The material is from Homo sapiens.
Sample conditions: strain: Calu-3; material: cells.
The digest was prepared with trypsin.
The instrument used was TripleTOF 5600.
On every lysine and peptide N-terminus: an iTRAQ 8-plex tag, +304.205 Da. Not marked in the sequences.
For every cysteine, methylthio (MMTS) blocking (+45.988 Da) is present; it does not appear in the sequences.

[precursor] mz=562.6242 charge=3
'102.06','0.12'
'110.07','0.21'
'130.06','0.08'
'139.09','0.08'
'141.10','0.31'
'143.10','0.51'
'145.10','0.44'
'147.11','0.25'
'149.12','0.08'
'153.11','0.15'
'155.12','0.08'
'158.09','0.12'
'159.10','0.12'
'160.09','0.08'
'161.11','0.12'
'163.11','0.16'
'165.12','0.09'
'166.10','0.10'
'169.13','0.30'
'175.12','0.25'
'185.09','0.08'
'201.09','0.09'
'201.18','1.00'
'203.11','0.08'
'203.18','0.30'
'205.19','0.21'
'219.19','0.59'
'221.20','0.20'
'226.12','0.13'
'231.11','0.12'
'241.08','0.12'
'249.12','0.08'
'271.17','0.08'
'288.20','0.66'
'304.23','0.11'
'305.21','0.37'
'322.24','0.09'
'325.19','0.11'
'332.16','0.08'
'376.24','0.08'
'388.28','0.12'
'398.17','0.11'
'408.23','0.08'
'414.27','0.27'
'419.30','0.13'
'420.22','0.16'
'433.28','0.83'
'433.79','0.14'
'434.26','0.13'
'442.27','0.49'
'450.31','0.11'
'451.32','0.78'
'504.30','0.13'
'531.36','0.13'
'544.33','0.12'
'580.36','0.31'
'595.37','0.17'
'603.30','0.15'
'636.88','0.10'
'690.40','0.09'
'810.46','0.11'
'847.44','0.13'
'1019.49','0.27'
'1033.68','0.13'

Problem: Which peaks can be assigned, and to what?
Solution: 102.06: immonium E; 110.07: immonium H; 158.09: y1-NH3; 175.12: y1; 271.17: y2-NH3; 288.20: y2; 305.21: cleaved tag; 325.19: b3-H2O(2+); 414.27: a1; 420.22: b5(2+); 442.27: b1; 603.30: y5; 847.44: y7; 1019.49: y9

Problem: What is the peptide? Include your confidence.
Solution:
  HPQGDMIAEDIR, very strong

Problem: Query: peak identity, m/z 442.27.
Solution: The peak at m/z 442.27 comes from b1, that is, the first residue (H), charge 1+.

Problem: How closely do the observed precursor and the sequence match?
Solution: The calculated m/z equals 562.6243; accordingly, the error equals -0.1 ppm.